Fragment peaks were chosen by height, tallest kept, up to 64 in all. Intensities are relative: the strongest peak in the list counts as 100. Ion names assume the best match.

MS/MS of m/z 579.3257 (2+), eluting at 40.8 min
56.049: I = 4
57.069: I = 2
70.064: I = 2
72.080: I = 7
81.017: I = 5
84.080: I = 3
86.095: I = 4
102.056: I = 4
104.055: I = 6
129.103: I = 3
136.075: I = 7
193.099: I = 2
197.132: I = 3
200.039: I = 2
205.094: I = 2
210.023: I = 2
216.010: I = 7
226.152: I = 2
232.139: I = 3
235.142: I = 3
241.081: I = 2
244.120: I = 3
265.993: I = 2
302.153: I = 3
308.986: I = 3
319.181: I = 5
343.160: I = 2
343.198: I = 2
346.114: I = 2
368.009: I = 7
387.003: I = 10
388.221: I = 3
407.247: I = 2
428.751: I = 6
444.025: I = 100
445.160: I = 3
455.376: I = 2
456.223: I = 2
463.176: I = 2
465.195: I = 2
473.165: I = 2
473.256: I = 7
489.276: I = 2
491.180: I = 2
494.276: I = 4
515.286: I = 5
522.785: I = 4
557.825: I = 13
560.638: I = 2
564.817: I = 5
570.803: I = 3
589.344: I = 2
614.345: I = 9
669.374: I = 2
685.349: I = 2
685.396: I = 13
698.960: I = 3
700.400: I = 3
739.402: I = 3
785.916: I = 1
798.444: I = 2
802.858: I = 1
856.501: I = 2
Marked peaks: 232.139 = y2 +GR, 489.276 = y5 +TGV, 685.396 = y7 +PV, 343.198 = y7 2+, 856.501 = y8 +K(carb), 428.751 = y8 2+, 494.276 = y9 2+ +M, 522.785 = y10 2+ +G, 302.153 = b3 +LGM, 473.256 = b4 +K(carb), 669.374 = b6 +PV, 456.223 = b4-NH3, 570.803 = precursor-NH3 2+, 70.064 = imm P, 72.080 = imm V, 86.095 = imm L/I, 104.055 = imm M
Ranking:
#1 LGMK(carb)PVTGVGR	90%
Modified residues: carbamylation on K4
Precursor mass error: -1.6 ppm
Explained intensity: 22%
Backbone bonds with an ion: 6 of 10
Protein: Nascent polypeptide-associated complex subunit alpha-like protein 2 (L484_002597, W9RT39)
Order not fixed by the main ion series: P5-V6, T7-V9, G10-R11

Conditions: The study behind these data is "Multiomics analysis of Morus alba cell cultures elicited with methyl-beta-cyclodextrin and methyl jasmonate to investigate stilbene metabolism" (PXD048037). The sample analysed here came from Morus alba. Sample conditions: material: suspension culture cells; extract: total protein, phenol extraction, tryptic digest. Digestion: trypsin. MS2 spectra: CID, acquired on 6550 iFunnel Q-TOF LC/MS.